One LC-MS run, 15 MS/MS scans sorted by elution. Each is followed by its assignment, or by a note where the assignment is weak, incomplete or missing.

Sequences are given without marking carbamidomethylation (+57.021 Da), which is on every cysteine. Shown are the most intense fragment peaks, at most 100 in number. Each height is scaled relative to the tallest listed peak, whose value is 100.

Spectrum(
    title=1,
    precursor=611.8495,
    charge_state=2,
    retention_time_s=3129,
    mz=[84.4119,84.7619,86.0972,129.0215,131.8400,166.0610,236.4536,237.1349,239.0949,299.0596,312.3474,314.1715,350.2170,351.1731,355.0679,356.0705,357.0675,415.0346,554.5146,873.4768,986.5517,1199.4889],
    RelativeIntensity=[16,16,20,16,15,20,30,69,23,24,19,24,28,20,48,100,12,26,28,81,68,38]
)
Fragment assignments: 873.48 [y8] | 986.55 [y9 +L] | 237.13 [b2 +VH] | 350.22 [b3 +L] | 86.10 [imm L/I]
Potential peptides:
#1 VHLTVANLNNK, probability 60%

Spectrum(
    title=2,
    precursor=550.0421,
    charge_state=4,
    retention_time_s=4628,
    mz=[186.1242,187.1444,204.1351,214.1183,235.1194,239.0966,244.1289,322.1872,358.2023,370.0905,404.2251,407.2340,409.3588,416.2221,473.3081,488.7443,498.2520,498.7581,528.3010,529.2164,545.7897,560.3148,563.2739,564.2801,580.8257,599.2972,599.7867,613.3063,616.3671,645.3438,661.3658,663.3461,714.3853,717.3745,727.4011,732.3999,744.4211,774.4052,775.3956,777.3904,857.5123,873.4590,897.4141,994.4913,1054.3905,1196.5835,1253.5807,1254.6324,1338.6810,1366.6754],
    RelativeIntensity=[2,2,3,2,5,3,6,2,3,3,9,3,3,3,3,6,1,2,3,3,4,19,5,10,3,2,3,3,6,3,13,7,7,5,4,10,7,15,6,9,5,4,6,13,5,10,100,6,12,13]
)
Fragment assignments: 404.23 [y3 +TQR] | 560.31 [y5 +GV] | 661.37 [y6 +T] | 732.40 [y7 +A] | 994.49 [b8] | 563.27 [b9 2+ +M] | 1196.58 [b10 +A] | 1253.58 [b11 +G] | 1366.68 [b12 +I] | 714.39 [y7-H2O] | 407.23 [y8-H2O 2+] | 528.30 [y11-NH3 2+] | 488.74 [b8-H2O 2+] | 1338.68 [a12] | 545.79 [p-NH3 4+]
Potential peptides:
#1 IIREHEDTMAGIVATGVTQR, probability 90%
Precursor mass error: +3.3 ppm
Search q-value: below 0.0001
Probable co-eluting peptide: HPSEIVNVGDEINVK (3+, m/z 550.62): 235.12 [b2] | 473.31 [y4] | 564.28 [b5] | 663.35 [b6] | 717.37 [y6] | 777.39 [b7]

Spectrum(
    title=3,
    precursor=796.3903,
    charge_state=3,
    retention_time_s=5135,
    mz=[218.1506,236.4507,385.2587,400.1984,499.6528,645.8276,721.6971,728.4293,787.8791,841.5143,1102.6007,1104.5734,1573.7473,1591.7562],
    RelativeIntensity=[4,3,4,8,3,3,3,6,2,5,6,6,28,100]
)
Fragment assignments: 385.26 [y3 +PLR] | 728.43 [y6 +TEL] | 841.51 [y7 +L] | 1102.60 [y9 +TC]
Potential peptides:
#1 TASHAIATSDDSQTCLTELPLR, probability 60%

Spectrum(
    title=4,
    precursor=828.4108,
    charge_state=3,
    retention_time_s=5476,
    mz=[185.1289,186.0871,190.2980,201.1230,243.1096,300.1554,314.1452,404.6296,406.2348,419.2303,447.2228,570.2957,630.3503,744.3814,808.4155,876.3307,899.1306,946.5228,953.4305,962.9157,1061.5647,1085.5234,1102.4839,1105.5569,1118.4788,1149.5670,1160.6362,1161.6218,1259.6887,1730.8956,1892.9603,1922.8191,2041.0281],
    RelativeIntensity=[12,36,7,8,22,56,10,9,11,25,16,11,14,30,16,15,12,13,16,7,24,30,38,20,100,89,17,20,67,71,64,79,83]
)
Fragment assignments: 946.52 [y8] | 1061.56 [y9 +D] | 1160.64 [y10 +V] | 1259.69 [y11 +V] | 630.35 [y11 2+] | 1730.90 [y15] | 2041.03 [y17 +FY] | 1085.52 [y18 2+ +E] | 1149.57 [y20 2+ +GA] | 186.09 [b2 +NA] | 243.11 [b3 +G] | 314.15 [b4 +A] | 201.12 [int. VT]
Potential peptides:
#1 NAGAEFYDQEVVVDKDQLVTSR, probability 90%
Precursor mass error: +5.2 ppm
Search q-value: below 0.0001
Probable co-eluting peptide: ALDFIGGMNTSASVPHSM(+15.99)DESTAK (3+, m/z 828.05): 185.13 [b2] | 300.16 [b3] | 447.22 [b4] | 1118.48 [y10] | 1922.82 [y19]

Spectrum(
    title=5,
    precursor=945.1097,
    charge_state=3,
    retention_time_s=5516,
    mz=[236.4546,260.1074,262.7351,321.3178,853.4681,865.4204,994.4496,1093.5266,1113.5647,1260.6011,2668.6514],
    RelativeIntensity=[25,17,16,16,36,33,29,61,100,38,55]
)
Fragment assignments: 865.42 [y8] | 994.45 [y9 +E] | 1093.53 [y10 +V] | 260.11 [b2 +VC]
Potential peptides:
#1 VCYETGKPAQTEYNVVEFAADNTAR, probability 60%

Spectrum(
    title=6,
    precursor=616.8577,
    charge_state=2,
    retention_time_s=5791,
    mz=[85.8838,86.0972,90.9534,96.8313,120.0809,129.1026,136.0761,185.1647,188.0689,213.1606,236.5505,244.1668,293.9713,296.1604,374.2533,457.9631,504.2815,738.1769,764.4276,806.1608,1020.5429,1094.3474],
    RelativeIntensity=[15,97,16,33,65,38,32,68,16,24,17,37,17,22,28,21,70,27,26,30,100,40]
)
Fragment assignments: 244.17 [y2 +PK] | 504.28 [y4 +PY] | 764.43 [y6 +FL] | 1020.54 [y9 +ANA] | 213.16 [b2 +IV] | 129.10 [y1-H2O] | 185.16 [a2] | 86.10 [imm L/I] | 120.08 [imm F] | 136.08 [imm Y]
Potential peptides:
#1 IVANAFLPYPK, probability 90%
Precursor mass error: +3.5 ppm
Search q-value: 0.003

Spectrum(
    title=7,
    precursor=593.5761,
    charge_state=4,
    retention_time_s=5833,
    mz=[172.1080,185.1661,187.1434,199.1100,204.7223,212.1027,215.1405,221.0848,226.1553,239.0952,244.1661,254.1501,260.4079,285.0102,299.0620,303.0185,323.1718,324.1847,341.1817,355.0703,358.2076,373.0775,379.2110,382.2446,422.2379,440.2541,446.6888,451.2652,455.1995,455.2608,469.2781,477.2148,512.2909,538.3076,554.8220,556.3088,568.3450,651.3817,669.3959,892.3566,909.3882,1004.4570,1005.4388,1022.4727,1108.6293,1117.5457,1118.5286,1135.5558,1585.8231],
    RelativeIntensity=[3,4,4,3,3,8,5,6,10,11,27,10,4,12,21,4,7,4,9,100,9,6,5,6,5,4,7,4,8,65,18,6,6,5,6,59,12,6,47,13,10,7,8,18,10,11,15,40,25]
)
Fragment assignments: 244.17 [y2 +PK] | 358.21 [y3 +N] | 455.26 [y4 +P] | 556.31 [y5 +T] | 669.40 [y6 +I] | 1108.63 [y11] | 554.82 [y11 2+] | 379.21 [b3 +QIH] | 909.39 [b7] | 455.20 [b7 2+] | 1022.47 [b8 +L] | 1135.56 [b9 +I] | 226.16 [y2-H2O] | 341.18 [y3-NH3] | 538.31 [y5-H2O] | 651.38 [y6-H2O] | 469.28 [y9-NH3 2+] | 477.21 [b4-NH3] | 892.36 [b7-NH3] | 446.69 [b7-NH3 2+] | 1004.46 [b8-H2O] | 1005.44 [b8-NH3] | 1117.55 [b9-H2O] | 1118.53 [b9-NH3] | 1585.82 [b14-H2O] | 187.14 [int. IT-CO] | 199.11 [int. TP] | 212.10 [int. PN] | 215.14 [int. IT] | 254.15 [int. PGV] | 382.24 [int. KPGV] | 440.25 [int. PGVSV]
Potential peptides:
#1 QIHDWNDLIKPGVSVITPNPK, probability 99%
Precursor mass error: +2.4 ppm
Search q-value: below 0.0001

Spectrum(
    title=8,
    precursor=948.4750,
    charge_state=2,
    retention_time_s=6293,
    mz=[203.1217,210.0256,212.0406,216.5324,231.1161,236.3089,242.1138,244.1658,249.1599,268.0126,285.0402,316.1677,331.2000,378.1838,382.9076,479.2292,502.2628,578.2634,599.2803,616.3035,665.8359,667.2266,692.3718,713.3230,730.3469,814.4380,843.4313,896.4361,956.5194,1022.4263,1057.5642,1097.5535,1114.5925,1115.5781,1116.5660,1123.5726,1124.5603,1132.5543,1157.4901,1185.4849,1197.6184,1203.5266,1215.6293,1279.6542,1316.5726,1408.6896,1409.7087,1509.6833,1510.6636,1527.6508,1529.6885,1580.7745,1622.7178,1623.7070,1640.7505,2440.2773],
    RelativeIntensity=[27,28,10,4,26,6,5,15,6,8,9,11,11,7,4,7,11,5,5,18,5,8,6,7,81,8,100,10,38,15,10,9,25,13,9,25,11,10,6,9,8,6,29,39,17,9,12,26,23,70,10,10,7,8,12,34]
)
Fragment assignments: 896.44 [y8] | 1123.57 [y10 +NI] | 1279.65 [y12 +GV] | 1408.69 [y13 +E] | 1580.77 [y15 +AT] | 316.17 [b3 +ALM] | 599.28 [b6-H2O]
Potential peptides:
#1 ALMATEGVNIEFTDSGIK, probability 90%
Precursor mass error: +0.4 ppm
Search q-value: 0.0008

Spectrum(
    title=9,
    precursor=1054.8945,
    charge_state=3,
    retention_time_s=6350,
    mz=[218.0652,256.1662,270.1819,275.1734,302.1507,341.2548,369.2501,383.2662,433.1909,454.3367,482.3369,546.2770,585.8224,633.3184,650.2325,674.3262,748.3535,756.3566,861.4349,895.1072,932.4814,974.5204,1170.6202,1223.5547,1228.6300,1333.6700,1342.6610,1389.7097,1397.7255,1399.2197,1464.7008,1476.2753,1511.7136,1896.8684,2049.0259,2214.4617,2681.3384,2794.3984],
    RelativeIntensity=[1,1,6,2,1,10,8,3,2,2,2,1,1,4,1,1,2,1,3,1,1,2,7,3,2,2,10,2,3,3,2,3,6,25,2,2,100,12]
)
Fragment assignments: 275.17 [y3 +AGK] | 633.32 [y7] | 748.35 [y8 +D] | 861.43 [y9 +L] | 974.52 [y10 +I] | 1170.62 [y12 +PV] | 585.82 [y12 2+] | 2681.34 [y26] | 2794.40 [y27 +I] | 1397.73 [y27 2+] | 270.18 [b3 +LVG] | 369.25 [b4 +V] | 482.34 [b5 +I] | 932.48 [b18 2+] | 341.25 [a4] | 454.34 [a5] | 256.17 [int. VGV]
Potential peptides:
#1 LVGVIPEDQSVLRASNQGEPVILDATADAGK, probability 90%
Precursor mass error: +1.5 ppm
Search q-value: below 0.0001

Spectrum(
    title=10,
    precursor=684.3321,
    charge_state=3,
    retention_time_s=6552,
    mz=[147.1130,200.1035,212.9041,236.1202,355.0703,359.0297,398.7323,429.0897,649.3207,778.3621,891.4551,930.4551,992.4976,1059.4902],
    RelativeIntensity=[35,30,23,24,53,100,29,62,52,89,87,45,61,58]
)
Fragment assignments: 147.11 [y1 +K] | 649.32 [y5] | 778.36 [y6 +E] | 891.46 [y7 +L] | 992.50 [y8 +T] | 200.10 [b2 +AQ] | 930.46 [b8] | 1059.49 [b9 +E]
Potential peptides:
#1 AQARECTLETLEEMLEK, probability 90%
Precursor mass error: +1.6 ppm
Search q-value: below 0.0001

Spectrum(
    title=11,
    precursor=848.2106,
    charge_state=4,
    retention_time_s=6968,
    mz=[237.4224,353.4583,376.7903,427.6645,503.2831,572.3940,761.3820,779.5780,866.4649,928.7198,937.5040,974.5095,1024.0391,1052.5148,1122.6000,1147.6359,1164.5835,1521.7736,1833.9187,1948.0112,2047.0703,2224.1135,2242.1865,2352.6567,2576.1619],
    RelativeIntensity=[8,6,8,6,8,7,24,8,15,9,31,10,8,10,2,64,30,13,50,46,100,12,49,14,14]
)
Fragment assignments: 503.28 [y4] | 866.46 [y7 +SYL] | 937.50 [y8 +A] | 1147.64 [y10 +PI] | 1948.01 [b17] | 974.51 [b17 2+] | 2047.07 [b18 +V] | 1024.04 [b18 2+]
Potential peptides:
#1 LIEEEALKENTQEVHAIVPVPIASYLLNEK, probability 60%

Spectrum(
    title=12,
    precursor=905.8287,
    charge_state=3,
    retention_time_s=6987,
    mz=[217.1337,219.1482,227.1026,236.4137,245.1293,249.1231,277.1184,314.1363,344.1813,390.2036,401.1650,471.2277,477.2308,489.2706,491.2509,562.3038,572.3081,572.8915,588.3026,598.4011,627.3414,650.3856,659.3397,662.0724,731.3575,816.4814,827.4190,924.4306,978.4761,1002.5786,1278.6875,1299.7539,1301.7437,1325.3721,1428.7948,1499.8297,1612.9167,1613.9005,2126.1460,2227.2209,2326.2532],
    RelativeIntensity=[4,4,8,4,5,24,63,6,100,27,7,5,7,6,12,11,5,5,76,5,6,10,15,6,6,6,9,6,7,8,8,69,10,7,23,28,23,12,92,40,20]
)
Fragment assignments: 816.48 [y7] | 1002.58 [y9 +SV] | 1299.75 [y12 +PTV] | 650.39 [y12 2+] | 1428.79 [y13 +E] | 1499.83 [y14 +A] | 1612.92 [y15 +L] | 2126.15 [y20] | 2227.22 [y21 +T] | 2326.25 [y22 +V] | 277.12 [b2 +FE] | 390.20 [b3 +I] | 489.27 [b4 +V] | 572.31 [b5-H2O] | 249.12 [a2] | 227.10 [int. EP] | 314.14 [int. PSE] | 401.17 [int. PSES]
Potential peptides:
#1 FEIVTPSESILAEPTVSVVDKVVEK, probability 90%
Precursor mass error: +0.5 ppm
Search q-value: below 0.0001

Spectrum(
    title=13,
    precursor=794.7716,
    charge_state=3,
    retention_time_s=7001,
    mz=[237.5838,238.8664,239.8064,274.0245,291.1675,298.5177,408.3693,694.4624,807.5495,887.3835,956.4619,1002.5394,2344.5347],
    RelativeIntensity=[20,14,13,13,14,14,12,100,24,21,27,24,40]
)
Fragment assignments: 694.46 [y6] | 807.55 [y7 +L] | 956.46 [b8]
Potential peptides:
#1 RFTSYIGMGYTAVQLPPVILR, probability 60%

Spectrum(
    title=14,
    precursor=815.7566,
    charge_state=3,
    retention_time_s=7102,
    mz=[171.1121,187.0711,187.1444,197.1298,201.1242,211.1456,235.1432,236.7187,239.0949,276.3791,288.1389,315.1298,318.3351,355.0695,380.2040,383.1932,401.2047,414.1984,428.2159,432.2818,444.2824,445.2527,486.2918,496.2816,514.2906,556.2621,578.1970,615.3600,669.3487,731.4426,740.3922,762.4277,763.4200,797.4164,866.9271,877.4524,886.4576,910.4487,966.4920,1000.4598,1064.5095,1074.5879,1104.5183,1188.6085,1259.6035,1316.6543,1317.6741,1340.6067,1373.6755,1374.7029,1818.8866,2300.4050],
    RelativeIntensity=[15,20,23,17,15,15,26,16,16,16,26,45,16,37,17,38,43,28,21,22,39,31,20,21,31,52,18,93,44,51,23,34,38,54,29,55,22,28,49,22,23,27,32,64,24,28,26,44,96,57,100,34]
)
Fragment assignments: 797.42 [y7] | 1188.61 [y10 +EYV] | 1316.65 [y12 +GA] | 1373.68 [y13 +G] | 1818.89 [y18] | 966.49 [y19 2+ +I] | 187.07 [b2 +AD] | 401.20 [b4 +IT] | 514.29 [b5 +L] | 383.19 [b4-H2O] | 496.28 [b5-H2O] | 486.29 [a5]
Potential peptides:
#1 ADITLISGSTLGGAEYVAEHLAEK, probability 90%
Precursor mass error: +1.8 ppm
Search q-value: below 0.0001
Probable co-eluting peptide: GEQVVNIGSQDMNDEVWLTLAK (3+, m/z 816.07): 315.13 [b3] | 414.20 [b4] | 432.28 [y4] | 731.44 [y6] | 740.39 [b7] | 1074.59 [y9]

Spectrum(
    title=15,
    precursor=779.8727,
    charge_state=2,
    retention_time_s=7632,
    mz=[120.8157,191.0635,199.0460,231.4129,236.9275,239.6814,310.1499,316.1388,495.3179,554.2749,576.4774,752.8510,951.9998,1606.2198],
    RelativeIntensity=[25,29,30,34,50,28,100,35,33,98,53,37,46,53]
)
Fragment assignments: 310.15 [y3 +PGH] | 554.27 [y5 +PF]
Potential peptides:
#1 (-17.03)-QGITCYSLVPFPGH, probability 60%

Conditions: The sample was sourced from Salmonella enterica subsp. enterica serovar Typhimurium str. 14028S. The proteins had been digested by trypsin. The mass spectrometer used for acquisition was Q Exactive.